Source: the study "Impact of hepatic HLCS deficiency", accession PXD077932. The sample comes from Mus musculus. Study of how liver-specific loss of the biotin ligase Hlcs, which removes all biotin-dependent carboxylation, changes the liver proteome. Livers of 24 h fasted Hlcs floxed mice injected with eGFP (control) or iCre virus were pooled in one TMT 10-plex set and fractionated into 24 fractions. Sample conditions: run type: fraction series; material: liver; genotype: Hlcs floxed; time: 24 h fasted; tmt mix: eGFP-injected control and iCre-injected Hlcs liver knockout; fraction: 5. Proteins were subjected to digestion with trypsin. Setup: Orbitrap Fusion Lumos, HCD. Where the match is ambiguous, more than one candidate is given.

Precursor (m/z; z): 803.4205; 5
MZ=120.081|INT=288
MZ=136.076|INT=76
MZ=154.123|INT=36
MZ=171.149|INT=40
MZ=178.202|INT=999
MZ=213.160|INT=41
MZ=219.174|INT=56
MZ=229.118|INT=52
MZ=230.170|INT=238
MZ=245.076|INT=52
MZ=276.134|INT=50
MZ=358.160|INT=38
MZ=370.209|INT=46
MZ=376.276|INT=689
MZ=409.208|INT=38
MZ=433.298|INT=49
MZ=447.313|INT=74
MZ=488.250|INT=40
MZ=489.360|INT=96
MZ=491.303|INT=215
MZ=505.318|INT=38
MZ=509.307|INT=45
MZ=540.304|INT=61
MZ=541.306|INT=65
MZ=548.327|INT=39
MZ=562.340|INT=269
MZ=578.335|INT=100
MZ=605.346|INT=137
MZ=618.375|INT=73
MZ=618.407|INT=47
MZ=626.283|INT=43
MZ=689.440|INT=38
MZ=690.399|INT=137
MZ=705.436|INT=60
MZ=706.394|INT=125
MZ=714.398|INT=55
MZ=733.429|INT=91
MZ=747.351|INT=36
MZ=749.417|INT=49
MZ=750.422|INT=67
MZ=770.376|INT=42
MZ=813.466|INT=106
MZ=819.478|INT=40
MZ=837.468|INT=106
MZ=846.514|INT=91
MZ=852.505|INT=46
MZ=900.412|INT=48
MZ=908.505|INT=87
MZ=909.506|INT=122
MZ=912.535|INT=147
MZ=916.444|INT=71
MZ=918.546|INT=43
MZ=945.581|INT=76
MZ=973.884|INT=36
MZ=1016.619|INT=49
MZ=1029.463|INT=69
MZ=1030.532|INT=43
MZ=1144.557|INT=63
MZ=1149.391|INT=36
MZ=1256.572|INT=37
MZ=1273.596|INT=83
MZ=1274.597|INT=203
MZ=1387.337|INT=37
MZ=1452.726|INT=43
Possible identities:
* ALNALC(+57.02)NGLIEELNQALETFEQDPAVGAIVLTGGDK(+229.16) (60%)
* another sequence or form (40%)
Measured neutral mass: 4012.066 Da
Fragment assignments:
MZ=120.081|INT=288 imm F
MZ=136.076|INT=76 ?
MZ=154.123|INT=36 ?
MZ=171.149|INT=40 ?
MZ=178.202|INT=999 ?
MZ=213.160|INT=41 ?
MZ=219.174|INT=56 ?
MZ=229.118|INT=52 ?
MZ=230.170|INT=238 tag ion
MZ=245.076|INT=52 ?
MZ=276.134|INT=50 ?
MZ=358.160|INT=38 ?
MZ=370.209|INT=46 b4
MZ=376.276|INT=689 y1
MZ=409.208|INT=38 ?
MZ=433.298|INT=49 ?
MZ=447.313|INT=74 ?
MZ=488.250|INT=40 ?
MZ=489.360|INT=96 ?
MZ=491.303|INT=215 y2
MZ=505.318|INT=38 ?
MZ=509.307|INT=45 PAVGAI internal
MZ=540.304|INT=61 ?
MZ=541.306|INT=65 ?
MZ=548.327|INT=39 y3
MZ=562.340|INT=269 ?
MZ=578.335|INT=100 ?
MZ=605.346|INT=137 y4
MZ=618.375|INT=73 ?
MZ=618.407|INT=47 ?
MZ=626.283|INT=43 ?
MZ=689.440|INT=38 ?
MZ=690.399|INT=137 ?
MZ=705.436|INT=60 ?
MZ=706.394|INT=125 y5
MZ=714.398|INT=55 ?
MZ=733.429|INT=91 ?
MZ=747.351|INT=36 ?
MZ=749.417|INT=49 ?
MZ=750.422|INT=67 ?
MZ=770.376|INT=42 ?
MZ=813.466|INT=106 ?
MZ=819.478|INT=40 y6
MZ=837.468|INT=106 ?
MZ=846.514|INT=91 ?
MZ=852.505|INT=46 ?
MZ=900.412|INT=48 ?
MZ=908.505|INT=87 ?
MZ=909.506|INT=122 ?
MZ=912.535|INT=147 ?
MZ=916.444|INT=71 ?
MZ=918.546|INT=43 y7
MZ=945.581|INT=76 ?
MZ=973.884|INT=36 ?
MZ=1016.619|INT=49 ?
MZ=1029.463|INT=69 ?
MZ=1030.532|INT=43 ?
MZ=1144.557|INT=63 ?
MZ=1149.391|INT=36 ?
MZ=1256.572|INT=37 ?
MZ=1273.596|INT=83 ?
MZ=1274.597|INT=203 ?
MZ=1387.337|INT=37 ?
MZ=1452.726|INT=43 ?